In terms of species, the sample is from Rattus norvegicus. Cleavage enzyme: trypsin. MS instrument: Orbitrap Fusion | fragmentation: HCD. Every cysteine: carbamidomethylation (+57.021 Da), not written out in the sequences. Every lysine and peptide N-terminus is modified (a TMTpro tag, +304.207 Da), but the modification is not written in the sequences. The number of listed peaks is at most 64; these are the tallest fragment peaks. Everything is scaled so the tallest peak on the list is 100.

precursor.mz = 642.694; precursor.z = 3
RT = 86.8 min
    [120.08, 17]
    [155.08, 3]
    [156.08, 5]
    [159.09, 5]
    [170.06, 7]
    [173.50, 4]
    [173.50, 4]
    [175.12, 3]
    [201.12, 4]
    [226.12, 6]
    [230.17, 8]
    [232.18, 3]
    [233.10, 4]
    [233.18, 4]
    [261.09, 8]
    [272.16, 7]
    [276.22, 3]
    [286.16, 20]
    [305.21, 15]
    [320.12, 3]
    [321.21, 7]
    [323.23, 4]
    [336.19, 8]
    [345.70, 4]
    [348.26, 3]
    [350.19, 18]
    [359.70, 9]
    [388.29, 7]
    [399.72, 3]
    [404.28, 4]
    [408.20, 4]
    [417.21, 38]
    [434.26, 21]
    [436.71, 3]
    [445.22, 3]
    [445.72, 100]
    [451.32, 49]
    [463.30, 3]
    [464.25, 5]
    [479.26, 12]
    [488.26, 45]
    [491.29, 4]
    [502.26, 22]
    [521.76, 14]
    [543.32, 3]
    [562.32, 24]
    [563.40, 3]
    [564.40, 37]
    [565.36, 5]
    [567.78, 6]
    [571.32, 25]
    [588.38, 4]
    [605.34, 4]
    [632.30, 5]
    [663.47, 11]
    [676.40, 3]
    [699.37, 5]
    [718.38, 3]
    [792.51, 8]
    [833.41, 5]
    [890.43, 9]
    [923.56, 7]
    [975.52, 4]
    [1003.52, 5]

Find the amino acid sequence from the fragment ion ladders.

The precursor at m/z 642.694 with charge 3+ has a neutral mass of 1925.060 Da.

y series | from C-terminus | start H2O + H+ (19.018):
y1 451.32: +432.30 = K(+304.21)
y2 564.40: +113.08 = L/I
y3 663.47: +99.07 = V
y4 792.51: +129.04 = E
y5 923.56: +131.05 = M
Taking the last y ion from MH+ leaves 1002.51 = a stretch of undetermined residues

b ladder (N-terminus first), start = proton (1.007):
b1 434.26: +433.25 = E with the terminal +304.21
b2 571.32: +137.06 = H
b3 718.38: +147.06 = F
b4 833.41: +115.03 = D
b5 890.43: +57.02 = G
b6 1003.52: +113.09 = L/I

Peptide match EHFDGIMEVLK; calc. mass 1925.058 Da. The steps do not tell L from I, so the letters chosen there are not shown by the ladders.

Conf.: 0.99
Assigned peaks:
| m/z | ion |
|---|---|
| 451.32 | y1 |
| 564.40 | y2 |
| 663.47 | y3 |
| 792.51 | y4 |
| 923.56 | y5 |
| 434.26 | b1 |
| 571.32 | b2 |
| 286.16 | b2(2+) |
| 718.38 | b3 |
| 359.70 | b3(2+) |
| 833.41 | b4 |
| 417.21 | b4(2+) |
| 890.43 | b5 |
| 445.72 | b5(2+) |
| 1003.52 | b6 |
| 502.26 | b6(2+) |
| 567.78 | b7(2+) |
| 632.30 | b8(2+) |
| 408.20 | b4-H2O(2+) |
| 436.71 | b5-H2O(2+) |
| 543.32 | a2 |
| 975.52 | a6 |
| 233.10 | internal ME-CO |
| 261.09 | internal ME |
| 320.12 | internal FDG |
| 120.08 | imm(F) |
| 305.21 | intact tag |